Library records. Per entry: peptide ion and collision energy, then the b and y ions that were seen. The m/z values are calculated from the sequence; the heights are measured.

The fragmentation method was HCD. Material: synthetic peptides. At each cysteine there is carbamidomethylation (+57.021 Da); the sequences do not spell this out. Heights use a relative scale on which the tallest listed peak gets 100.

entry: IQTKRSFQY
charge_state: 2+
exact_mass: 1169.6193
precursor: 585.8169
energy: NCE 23
moz: [182.081,242.150,310.140,343.198,431.251,457.208,465.246,495.280,529.275,627.394,700.341,714.426,828.436,861.494,929.484,989.553,1057.542]
i: [6,53,8,8,3,2,16,79,42,7,14,3,14,17,100,5,4]
annotation: ["y1","b2","y2","b3","b7++","y3","y7++","b8++","y8++","b5","y5","b6","y6","b7","y7","b8","y8"]

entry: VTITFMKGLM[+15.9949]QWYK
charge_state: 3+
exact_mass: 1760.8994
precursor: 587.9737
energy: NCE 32
moz: [147.113,201.123,310.176,496.255,535.279,600.799,624.314,674.333,693.364,724.857,771.349,781.399,831.923,884.433,941.455,1069.550,1200.590]
i: [40,73,28,21,26,27,5,53,29,100,16,55,41,7,69,29,21]
annotation: ["y1","b2","y2","y3","y8++","y9++","y4","y10++","b6","y11++","y5","y12++","y13++","y6","y7","y8","y9"]

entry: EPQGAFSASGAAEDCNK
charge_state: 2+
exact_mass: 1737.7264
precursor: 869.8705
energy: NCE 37
moz: [147.113,227.103,261.156,355.161,412.183,421.186,483.220,536.213,665.256,736.293,807.330,864.352,951.384,1022.421,1109.453,1256.521,1327.558]
i: [8,10,36,8,9,100,8,87,58,77,22,51,76,44,67,43,13]
annotation: ["y1","b2","y2","b3","b4","y3","b5","y4","y5","y6","y7","y8","y9","y10","y11","y12","y13"]

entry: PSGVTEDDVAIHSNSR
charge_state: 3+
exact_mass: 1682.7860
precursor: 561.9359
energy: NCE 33
moz: [175.119,185.092,242.114,300.646,341.182,357.188,376.194,392.707,442.241,463.226,499.754,557.268,571.272,600.285,621.789,672.313,686.299,713.369,721.847,750.358,784.406,793.874,801.326,883.474,971.432,998.501,1113.528,1242.571,1343.619]
i: [11,39,24,34,14,14,12,6,14,58,7,14,5,100,7,58,6,38,5,27,53,30,24,15,7,9,18,10,8]
annotation: ["y1","b2","b3","y5++","b4","y6++","y3","y7++","y8++","y4","y9++","y10++","b6","y5","y11++","y12++","b7","y6","y13++","y14++","y7","y15++","b8","y8","b10","y9","y10","y11","y12"]

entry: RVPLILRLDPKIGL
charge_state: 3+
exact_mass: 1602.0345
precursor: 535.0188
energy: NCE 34
moz: [132.102,177.118,189.123,256.177,302.207,424.795,430.302,466.314,481.337,527.355,538.851,579.398,587.377,651.424,674.440,692.482,707.966,723.974,736.477,755.466,1076.694,1347.872]
i: [3,1,7,1,2,2,1,9,1,13,100,2,7,29,1,1,3,1,1,1,1,1]
annotation: ["y1","b3++","y2","b2","y3","b7++","y4","b4","b8++","y5","b9++","b5","b10++","b11++","y12++","b6","b12++","y13++","b13++","y7","b9","y12"]

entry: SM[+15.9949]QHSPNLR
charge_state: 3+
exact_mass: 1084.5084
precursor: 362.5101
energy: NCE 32
moz: [175.119,235.075,250.153,250.600,288.203,362.198,363.133,402.246,499.299,500.192,586.331,723.390]
i: [58,9,25,4,21,38,5,43,100,4,57,16]
annotation: ["y1","b2","y4++","b4++","y2","y6++","b3","y3","y4","b4","y5","y6"]

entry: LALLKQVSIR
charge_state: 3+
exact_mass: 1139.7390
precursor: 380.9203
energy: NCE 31
moz: [175.119,185.128,188.121,288.203,298.213,365.732,375.235,422.274,474.303,478.816,514.335,602.362,667.450,730.457,843.541]
i: [16,37,1,5,5,34,30,18,43,11,23,100,2,72,30]
annotation: ["y1","b2","y3++","y2","b3","y6++","y3","y7++","y4","y8++","y9++","y5","b6","y6","y7"]